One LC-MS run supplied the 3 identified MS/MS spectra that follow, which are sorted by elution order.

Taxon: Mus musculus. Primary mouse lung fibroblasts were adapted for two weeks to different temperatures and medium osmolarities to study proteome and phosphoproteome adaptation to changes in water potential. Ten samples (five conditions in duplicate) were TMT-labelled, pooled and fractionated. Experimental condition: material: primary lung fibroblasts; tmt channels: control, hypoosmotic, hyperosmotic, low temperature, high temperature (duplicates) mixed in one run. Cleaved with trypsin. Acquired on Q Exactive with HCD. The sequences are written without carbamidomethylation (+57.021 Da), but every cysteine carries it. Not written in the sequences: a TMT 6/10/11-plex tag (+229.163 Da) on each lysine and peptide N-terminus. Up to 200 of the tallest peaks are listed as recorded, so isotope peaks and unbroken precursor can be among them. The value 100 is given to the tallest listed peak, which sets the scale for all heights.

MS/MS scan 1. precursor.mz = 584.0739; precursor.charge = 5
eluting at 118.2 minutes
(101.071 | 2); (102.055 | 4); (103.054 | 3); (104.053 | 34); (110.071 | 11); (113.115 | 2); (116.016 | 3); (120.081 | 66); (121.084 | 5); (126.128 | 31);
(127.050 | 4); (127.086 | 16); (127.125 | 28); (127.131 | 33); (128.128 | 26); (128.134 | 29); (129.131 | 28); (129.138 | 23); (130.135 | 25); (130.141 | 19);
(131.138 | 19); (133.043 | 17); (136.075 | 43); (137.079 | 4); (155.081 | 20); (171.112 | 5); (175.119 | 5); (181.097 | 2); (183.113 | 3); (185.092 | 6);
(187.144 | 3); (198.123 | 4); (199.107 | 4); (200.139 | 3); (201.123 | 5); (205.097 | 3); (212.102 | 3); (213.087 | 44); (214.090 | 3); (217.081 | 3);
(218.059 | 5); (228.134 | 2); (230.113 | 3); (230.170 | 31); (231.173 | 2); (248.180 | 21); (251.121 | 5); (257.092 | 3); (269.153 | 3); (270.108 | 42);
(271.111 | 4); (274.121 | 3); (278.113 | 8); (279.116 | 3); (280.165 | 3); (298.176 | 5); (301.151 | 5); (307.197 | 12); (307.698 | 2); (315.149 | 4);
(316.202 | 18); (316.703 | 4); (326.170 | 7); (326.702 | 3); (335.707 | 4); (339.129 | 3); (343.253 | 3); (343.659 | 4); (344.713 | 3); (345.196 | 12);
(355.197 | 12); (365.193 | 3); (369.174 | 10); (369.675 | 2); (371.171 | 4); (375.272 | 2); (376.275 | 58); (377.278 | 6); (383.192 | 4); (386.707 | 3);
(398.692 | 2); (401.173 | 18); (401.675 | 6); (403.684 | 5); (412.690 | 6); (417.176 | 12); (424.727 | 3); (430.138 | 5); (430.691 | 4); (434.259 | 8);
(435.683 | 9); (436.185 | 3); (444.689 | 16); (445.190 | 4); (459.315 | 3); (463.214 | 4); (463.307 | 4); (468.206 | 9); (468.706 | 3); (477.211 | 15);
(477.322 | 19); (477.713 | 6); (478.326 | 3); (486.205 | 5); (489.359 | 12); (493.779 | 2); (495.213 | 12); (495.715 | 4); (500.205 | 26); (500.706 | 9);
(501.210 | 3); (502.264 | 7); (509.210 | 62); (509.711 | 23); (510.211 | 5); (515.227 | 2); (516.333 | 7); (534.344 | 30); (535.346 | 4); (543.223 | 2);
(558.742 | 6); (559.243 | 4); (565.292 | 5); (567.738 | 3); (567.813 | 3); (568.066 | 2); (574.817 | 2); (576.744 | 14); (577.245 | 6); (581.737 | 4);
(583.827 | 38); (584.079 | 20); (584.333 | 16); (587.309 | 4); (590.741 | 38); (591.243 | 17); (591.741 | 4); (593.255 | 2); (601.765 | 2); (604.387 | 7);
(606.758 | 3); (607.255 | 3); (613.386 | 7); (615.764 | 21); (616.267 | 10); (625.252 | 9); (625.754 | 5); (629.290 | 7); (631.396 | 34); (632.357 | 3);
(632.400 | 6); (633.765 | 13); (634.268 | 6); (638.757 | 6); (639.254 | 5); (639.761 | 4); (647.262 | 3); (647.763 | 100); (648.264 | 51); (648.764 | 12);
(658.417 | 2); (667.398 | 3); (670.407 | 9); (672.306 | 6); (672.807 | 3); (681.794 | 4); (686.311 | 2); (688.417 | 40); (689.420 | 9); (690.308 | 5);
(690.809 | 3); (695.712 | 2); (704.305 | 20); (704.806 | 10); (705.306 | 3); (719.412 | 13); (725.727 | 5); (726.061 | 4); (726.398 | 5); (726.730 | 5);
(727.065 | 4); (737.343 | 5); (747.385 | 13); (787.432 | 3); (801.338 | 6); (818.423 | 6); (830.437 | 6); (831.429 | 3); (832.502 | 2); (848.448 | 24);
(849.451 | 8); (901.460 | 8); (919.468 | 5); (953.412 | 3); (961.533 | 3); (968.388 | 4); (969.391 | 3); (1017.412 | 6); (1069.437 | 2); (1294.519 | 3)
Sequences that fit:
* DM(+15.99)HGDSEYNIMFGPDICGPGTK picked at isotope +1	95%
Protein's organism: Mus musculus
Observed mass: 2915.333 Da (M+1 peak)
Order not fixed by the main ion series: M2-H3, M11-G13, P14-D15
Interpreted peaks:
imm. E	102.06
imm. M	104.05
imm. H	110.07
imm. F	120.08
imm. F iso1	121.08
tag reporter	126.13
int(GP-CO)	127.09
tag reporter	127.13
tag reporter	127.13
tag reporter	128.13
tag reporter	128.13
tag reporter	129.13
tag reporter	129.14
tag reporter	130.14
tag reporter	130.14
tag reporter	131.14
imm. C(cam)	133.04
imm. Y	136.08
imm. Y iso1	137.08
int(GP)	155.08
int(PD-CO)	185.09
int(NI-CO)	200.14
int(FG)	205.10
int(GPG)	212.10
int(PD)	213.09
int(PD) iso1	214.09
int(SE)	217.08
int(CG)	218.06
int(NI)	228.13
whole tag	230.17
whole tag iso1	231.17
int(MF-CO)	251.12
int(GPD)	270.11
int(GPD) iso1	271.11
int(IC)	274.12
int(YN)	278.11
int(MF)	279.12
y4-H2O²⁺	307.20
y4-H2O²⁺ iso1	307.70
b3²⁺	315.15
y4²⁺	316.20
y4²⁺ iso1	316.70
int(PDI)	326.17
y5-H2O²⁺	335.71
b4²⁺	343.66
y5²⁺	344.71
b1	345.20
y1	376.28
y1 iso1	377.28
int(GPDI)	383.19
b5²⁺	401.17
b5²⁺ iso1	401.68
int(FGPD)	417.18
y6²⁺	424.73
b6-H2O²⁺	435.68
b6-H2O²⁺ iso1	436.19
b6²⁺	444.69
b6²⁺ iso1	445.19
y2-H2O	459.32
y2	477.32
y2 iso1	478.33
b7-H2O²⁺	500.21
b7-H2O²⁺ iso1	500.71
b7-H2O²⁺ iso2	501.21
b7²⁺	509.21
b7²⁺ iso1	509.71
b7²⁺ iso2	510.21
y3-H2O	516.33
y3	534.34
y3 iso1	535.35
int(PDICG)	543.22
b3-CH4SO	565.29
b8-H2O²⁺	581.74
y9²⁺	587.31
b8²⁺	590.74
b8²⁺ iso1	591.24
b8²⁺ iso2	591.74
y4-H2O	613.39
b3	629.29
y4	631.40
y4 iso1	632.40
b9-H2O²⁺	638.76
b9-H2O²⁺ iso1	639.25
b9-H2O²⁺ iso2	639.76
b9²⁺	647.76
b9²⁺ iso1	648.26
b9²⁺ iso2	648.76
y5-H2O	670.41
b4	686.31
y5	688.42
y5 iso1	689.42
b10²⁺	704.31
b10²⁺ iso1	704.81
b10²⁺ iso2	705.31
b5-CH4SO	737.34
b5	801.34
y6-H2O	830.44
y6-NH3	831.43
y6	848.45
y6 iso1	849.45
b7-CH4SO	953.41
y7	961.53
b7	1017.41
b9	1294.52

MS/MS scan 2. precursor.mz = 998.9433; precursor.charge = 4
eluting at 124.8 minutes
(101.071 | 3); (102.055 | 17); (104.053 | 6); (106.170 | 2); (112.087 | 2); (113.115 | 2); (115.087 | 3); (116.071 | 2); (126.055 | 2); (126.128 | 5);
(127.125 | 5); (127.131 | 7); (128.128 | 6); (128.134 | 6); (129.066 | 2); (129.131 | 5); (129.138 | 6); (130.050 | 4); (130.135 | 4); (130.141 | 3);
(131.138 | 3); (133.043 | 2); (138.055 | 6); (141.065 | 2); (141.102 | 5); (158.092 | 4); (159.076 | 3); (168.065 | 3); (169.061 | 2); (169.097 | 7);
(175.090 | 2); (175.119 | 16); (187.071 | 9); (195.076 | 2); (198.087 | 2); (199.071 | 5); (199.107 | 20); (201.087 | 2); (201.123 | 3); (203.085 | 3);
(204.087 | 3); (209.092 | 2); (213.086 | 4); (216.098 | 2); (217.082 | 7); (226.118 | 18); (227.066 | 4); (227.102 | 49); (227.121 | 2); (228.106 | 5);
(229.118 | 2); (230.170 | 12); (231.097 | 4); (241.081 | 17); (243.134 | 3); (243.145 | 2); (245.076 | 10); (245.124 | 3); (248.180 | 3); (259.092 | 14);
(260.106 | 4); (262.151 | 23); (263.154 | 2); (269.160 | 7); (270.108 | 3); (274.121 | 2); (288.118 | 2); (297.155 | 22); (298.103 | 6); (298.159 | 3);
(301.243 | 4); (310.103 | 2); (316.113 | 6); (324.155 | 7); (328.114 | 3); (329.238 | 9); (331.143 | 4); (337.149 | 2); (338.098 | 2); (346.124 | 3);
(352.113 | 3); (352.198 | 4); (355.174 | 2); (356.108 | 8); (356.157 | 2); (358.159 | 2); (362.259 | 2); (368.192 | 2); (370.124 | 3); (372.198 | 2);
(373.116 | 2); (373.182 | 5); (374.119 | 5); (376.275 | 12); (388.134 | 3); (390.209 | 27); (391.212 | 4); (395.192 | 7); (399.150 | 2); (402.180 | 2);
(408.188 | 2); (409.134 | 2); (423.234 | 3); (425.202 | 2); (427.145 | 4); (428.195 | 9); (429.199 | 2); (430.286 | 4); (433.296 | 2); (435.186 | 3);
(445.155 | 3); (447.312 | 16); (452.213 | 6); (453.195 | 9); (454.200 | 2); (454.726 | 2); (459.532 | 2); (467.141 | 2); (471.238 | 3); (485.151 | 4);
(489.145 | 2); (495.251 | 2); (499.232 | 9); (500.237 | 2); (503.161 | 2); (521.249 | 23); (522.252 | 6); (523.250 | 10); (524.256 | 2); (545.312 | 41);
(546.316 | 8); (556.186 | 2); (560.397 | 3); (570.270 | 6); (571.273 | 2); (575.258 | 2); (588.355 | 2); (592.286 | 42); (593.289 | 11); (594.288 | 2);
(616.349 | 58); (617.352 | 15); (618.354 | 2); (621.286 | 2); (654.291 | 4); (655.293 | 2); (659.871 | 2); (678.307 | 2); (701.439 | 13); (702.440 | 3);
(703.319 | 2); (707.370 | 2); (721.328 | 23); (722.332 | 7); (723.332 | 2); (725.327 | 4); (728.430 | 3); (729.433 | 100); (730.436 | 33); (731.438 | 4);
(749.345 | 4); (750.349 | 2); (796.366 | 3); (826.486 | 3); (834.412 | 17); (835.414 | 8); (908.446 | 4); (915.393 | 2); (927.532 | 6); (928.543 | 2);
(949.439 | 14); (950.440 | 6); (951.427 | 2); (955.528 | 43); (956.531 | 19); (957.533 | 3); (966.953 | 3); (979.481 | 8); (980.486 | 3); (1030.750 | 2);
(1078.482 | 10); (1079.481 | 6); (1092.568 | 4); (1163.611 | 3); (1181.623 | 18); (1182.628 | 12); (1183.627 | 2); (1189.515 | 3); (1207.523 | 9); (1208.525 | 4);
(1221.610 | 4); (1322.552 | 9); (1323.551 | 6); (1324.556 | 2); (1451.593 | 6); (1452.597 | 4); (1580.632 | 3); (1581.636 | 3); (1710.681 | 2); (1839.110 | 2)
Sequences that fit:
* VTDALPEPEPAGAMAASEEGEEEEDEEDLEAMQSR picked at isotope +2	99%
Protein's organism: Mus musculus
Observed mass: 3991.744 Da (M+2 peak)
Order not fixed by the main ion series: P8-E9, P10-E22
Interpreted peaks:
imm. Q	101.07
imm. E	102.06
imm. M	104.05
imm. R-NH3	112.09
tag reporter	126.13
tag reporter	127.13
tag reporter	127.13
tag reporter	128.13
tag reporter	128.13
int(AG)	129.07
tag reporter	129.13
tag reporter	129.14
tag reporter	130.14
tag reporter	130.14
tag reporter	131.14
int(AS-H2O)	141.07
int(PA-CO)	141.10
y1-NH3	158.09
int(AS)	159.08
int(PA)	169.10
int(AM-CO)	175.09
y1	175.12
int(DA)	187.07
int(QS-H2O)	198.09
int(TD-H2O)	199.07
int(PE-CO)	199.11
int(EA)	201.09
int(DL-CO)	201.12
int(AM)	203.09
int(PE-H2O)	209.09
int(QS)	216.10
int(TD)	217.08
int(PAG)	226.12
int(ED-H2O)	227.07
int(PE)	227.10
int(PAG) iso1	227.12
int(PE) iso1	228.11
int(DL)	229.12
whole tag	230.17
int(EE-CO)	231.10
int(EE-H2O)	241.08
int(LE)	243.13
int(ED)	245.08
y2-NH3	245.12
int(EE)	259.09
int(MQ)	260.11
y2	262.15
y2 iso1	263.15
int(TDA-H2O)	270.11
int(AMA)	274.12
int(TDA)	288.12
int(PAGA)	297.16
int(EEG-H2O)	298.10
int(PAGA) iso1	298.16
a1	301.24
int(EEG)	316.11
int(PEP)	324.16
int(SEE-H2O)	328.11
b1	329.24
int(AMQ)	331.14
int(SEE)	346.12
int(EED-H2O)	356.11
int(EDL)	358.16
int(EEE-H2O)	370.12
y3-H2O	372.20
y3-NH3	373.18
int(EED)	374.12
int(EEE)	388.13
y3	390.21
y3 iso1	391.21
int(PEPA)	395.19
int(PAGAM)	428.20
int(DLEA)	429.20
b2	430.29
int(EEGE)	445.16
int(PEPAG)	452.21
int(PEPE)	453.20
int(PEPE) iso1	454.20
int(DEED)	489.15
int(PAGAMA)	499.23
int(PAGAMA) iso1	500.24
int(EEED)	503.16
y4	521.25
y4 iso1	522.25
int(PEPAGA)	523.25
int(PEPAGA) iso1	524.26
b3	545.31
b3 iso1	546.32
y5-NH3	575.26
a4	588.36
y5	592.29
y5 iso1	593.29
y5 iso2	594.29
b4	616.35
b4 iso1	617.35
b4 iso2	618.35
int(PEPEPA)	621.29
a5	701.44
a5 iso1	702.44
y6-H2O	703.32
y6	721.33
y6 iso1	722.33
y6 iso2	723.33
b5	729.43
b5 iso1	730.44
b5 iso2	731.44
b6	826.49
y7	834.41
y7 iso1	835.41
a7	927.53
a7 iso1	928.54
y8	949.44
y8 iso1	950.44
b7	955.53
b7 iso1	956.53
b7 iso2	957.53
y9	1078.48
y9 iso1	1079.48
b9-H2O	1163.61
b9	1181.62
b9 iso1	1182.63
b9 iso2	1183.63
y10-H2O	1189.52
y10	1207.52
y10 iso1	1208.53
y11	1322.55
y11 iso1	1323.55
y11 iso2	1324.56
y12	1451.59
y12 iso1	1452.60
y13	1580.63
y13 iso1	1581.64

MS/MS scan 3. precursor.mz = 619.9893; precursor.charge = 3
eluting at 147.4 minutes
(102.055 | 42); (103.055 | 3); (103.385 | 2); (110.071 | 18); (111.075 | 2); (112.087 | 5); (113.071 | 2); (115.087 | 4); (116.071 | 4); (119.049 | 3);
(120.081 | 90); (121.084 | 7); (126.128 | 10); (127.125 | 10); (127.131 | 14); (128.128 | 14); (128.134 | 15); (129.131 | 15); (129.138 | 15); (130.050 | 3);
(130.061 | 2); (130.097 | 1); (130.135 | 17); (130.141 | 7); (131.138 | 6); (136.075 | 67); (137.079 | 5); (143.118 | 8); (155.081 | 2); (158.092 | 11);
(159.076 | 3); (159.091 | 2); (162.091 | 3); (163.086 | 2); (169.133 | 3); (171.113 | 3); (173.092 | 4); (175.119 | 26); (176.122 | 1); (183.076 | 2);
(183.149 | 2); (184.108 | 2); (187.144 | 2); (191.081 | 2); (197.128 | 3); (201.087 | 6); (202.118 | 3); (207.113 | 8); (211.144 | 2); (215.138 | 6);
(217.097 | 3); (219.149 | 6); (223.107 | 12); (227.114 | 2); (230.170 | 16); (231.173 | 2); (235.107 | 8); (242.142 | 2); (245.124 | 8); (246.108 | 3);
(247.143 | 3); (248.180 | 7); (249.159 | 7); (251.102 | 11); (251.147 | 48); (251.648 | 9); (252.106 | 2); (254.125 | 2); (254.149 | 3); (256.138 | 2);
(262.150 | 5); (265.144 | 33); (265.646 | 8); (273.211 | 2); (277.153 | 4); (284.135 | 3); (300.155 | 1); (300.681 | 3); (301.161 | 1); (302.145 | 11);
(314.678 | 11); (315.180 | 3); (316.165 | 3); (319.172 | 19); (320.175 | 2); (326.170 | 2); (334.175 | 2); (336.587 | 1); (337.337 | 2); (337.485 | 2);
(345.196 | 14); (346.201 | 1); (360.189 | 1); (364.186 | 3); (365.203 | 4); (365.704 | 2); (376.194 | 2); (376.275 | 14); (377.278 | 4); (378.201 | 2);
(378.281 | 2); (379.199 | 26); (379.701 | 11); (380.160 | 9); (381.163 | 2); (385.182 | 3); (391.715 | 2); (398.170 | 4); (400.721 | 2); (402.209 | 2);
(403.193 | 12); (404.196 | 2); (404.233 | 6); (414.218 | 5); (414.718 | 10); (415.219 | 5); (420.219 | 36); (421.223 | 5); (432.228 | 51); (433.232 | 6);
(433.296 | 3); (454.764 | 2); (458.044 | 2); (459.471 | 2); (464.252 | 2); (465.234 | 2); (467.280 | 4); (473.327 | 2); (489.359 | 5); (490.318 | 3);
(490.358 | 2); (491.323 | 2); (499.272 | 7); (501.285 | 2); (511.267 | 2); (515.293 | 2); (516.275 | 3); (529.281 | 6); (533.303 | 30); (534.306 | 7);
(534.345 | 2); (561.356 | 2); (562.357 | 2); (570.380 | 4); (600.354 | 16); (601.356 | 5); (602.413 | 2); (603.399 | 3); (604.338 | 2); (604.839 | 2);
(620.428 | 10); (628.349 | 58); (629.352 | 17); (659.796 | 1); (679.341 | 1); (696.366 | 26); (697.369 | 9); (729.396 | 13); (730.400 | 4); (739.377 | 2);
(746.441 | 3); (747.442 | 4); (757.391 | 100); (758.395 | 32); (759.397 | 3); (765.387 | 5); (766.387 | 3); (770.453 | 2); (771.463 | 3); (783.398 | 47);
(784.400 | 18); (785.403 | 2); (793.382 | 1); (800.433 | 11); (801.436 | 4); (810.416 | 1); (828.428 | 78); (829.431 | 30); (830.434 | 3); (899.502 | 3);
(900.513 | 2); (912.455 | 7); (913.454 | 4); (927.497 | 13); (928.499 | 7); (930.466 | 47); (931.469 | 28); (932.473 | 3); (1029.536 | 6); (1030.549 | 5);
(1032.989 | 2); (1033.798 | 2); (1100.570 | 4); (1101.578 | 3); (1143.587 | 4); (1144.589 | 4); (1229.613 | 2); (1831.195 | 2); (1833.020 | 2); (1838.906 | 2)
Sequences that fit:
* DSPVEAVFSYLTGSR picked at isotope +1	99%
Protein's organism: Mus musculus
Observed mass: 1856.946 Da (M+1 peak)
Order not fixed by the main ion series: none
Interpreted peaks:
imm. E	102.06
imm. R-NH3	112.09
imm. F	120.08
imm. F iso1	121.08
tag reporter	126.13
tag reporter	127.13
tag reporter	127.13
tag reporter	128.13
tag reporter	128.13
tag reporter	129.13
tag reporter	129.14
tag reporter	130.14
tag reporter	130.14
tag reporter	131.14
imm. Y	136.08
imm. Y iso1	137.08
int(AV-CO)	143.12
y1-NH3	158.09
int(TG)	159.08
int(PV-CO)	169.13
int(AV)	171.11
int(EA-CO)	173.09
y1	175.12
y1 iso1	176.12
int(EA-H2O)	183.08
int(LT-CO)	187.14
int(PV)	197.13
int(EA)	201.09
int(FS-CO)	207.11
int(LT)	215.14
int(FS-H2O)	217.10
int(VF-CO)	219.15
int(SY-CO)	223.11
whole tag	230.17
whole tag iso1	231.17
int(FS)	235.11
y2-NH3	245.12
int(TGS)	246.11
int(VF)	247.14
int(YL-CO)	249.16
int(SY)	251.10
int(SY) iso1	252.11
y2	262.15
int(YL)	277.15
int(VEA)	300.16
y3-H2O	301.16
y3-NH3	302.15
int(VFS-H2O)	316.17
y3	319.17
y3 iso1	320.18
int(PVE)	326.17
int(VFS)	334.18
b1	345.20
b1 iso1	346.20
int(YLT-H2O)	360.19
int(SYL)	364.19
int(YLT)	378.20
int(FSY-H2O)	380.16
int(FSY-H2O) iso1	381.16
int(FSY)	398.17
y4-H2O	402.21
y4-NH3	403.19
y4-NH3 iso1	404.20
a2	404.23
b2-H2O	414.22
y4	420.22
y4 iso1	421.22
b2	432.23
b2 iso1	433.23
int(SYLT)	465.23
a3	501.29
b3-H2O	511.27
y5-H2O	515.29
y5-NH3	516.28
b3	529.28
y5	533.30
y5 iso1	534.31
a4	600.35
a4 iso1	601.36
b4	628.35
b4 iso1	629.35
y6-NH3	679.34
y6	696.37
y6 iso1	697.37
a5	729.40
a5 iso1	730.40
b5-H2O	739.38
b5	757.39
b5 iso1	758.40
b5 iso2	759.40
y7-H2O	765.39
y7-H2O iso1	766.39
y7	783.40
y7 iso1	784.40
y7 iso2	785.40
a6	800.43
a6 iso1	801.44
b6-H2O	810.42
b6	828.43
b6 iso1	829.43
b6 iso2	830.43
a7	899.50
a7 iso1	900.51
y8-H2O	912.46
y8-H2O iso1	913.45
b7	927.50
b7 iso1	928.50
y8	930.47
y8 iso1	931.47
y8 iso2	932.47
y9	1029.54
y10	1100.57
y10 iso1	1101.58
b9-H2O	1143.59
b9-H2O iso1	1144.59
y11	1229.61